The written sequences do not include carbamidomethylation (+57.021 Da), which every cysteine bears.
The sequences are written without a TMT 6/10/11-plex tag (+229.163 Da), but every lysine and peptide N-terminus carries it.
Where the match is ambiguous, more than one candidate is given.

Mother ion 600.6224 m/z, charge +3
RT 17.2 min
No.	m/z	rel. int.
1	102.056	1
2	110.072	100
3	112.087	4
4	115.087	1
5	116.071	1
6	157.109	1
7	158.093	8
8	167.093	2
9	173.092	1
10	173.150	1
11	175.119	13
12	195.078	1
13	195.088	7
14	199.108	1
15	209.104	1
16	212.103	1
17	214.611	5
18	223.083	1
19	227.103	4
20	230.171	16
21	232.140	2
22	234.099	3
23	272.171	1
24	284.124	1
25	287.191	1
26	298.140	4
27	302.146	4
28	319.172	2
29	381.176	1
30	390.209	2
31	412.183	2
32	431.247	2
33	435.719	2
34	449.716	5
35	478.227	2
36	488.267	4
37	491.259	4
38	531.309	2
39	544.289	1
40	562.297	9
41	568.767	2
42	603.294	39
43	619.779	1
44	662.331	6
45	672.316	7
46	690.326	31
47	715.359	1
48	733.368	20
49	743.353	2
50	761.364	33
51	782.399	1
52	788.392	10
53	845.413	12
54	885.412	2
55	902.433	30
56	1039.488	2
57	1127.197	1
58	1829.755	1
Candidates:
1. GSGGDSAHGGPEATASGR | 0.99
Mods: only the fixed ones | Chemical formula: C68[13C]4H115N24[15N]O29 | Matched intensity: 93% | Bond coverage: 15 of 17 | Protein match: Zinc finger protein 703 (Znf703, P0CL69) | Residues: 266-283 | Precursor neutral mass: 1798.845 Da | Residues the ladder does not order: S2-G3, P11-E12
Explained peaks: 102.056 (imm. E), 110.072 (imm. H), 112.087 (imm. R-NH3), 157.109 (y1-H2O), 158.093 (y1-NH3), 167.093 (internal HG-CO), 173.092 (internal AT), 175.119 (y1), 195.088 (internal HG), 199.108 (internal PE-CO), 209.104 (internal AH), 212.103 (internal GGP), 227.103 (internal PE), 230.171 (tag ion), 232.140 (y2), 284.124 (internal GPE), 287.191 (b1), 298.140 (internal PEA), 302.146 (y3-NH3), 319.172 (y3), 390.209 (y4), 431.247 (b3), 449.716 (b8^2), 478.227 (b9^2), 488.267 (b4), 491.259 (y5), 544.289 (y6-H2O), 562.297 (y6), 603.294 (b5), 619.779 (b12^2), 662.331 (a6), 672.316 (b6-H2O), 690.326 (b6), 733.368 (a7), 743.353 (b7-H2O), 761.364 (b7), 788.392 (y8), 845.413 (y9), 885.412 (y10-NH3), 902.433 (y10), 1039.488 (y11)

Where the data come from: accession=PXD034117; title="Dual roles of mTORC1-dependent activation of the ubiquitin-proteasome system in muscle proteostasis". Source species: Mus musculus. The peptides come from proteins digested with trypsin. Source instrument: Q Exactive HF.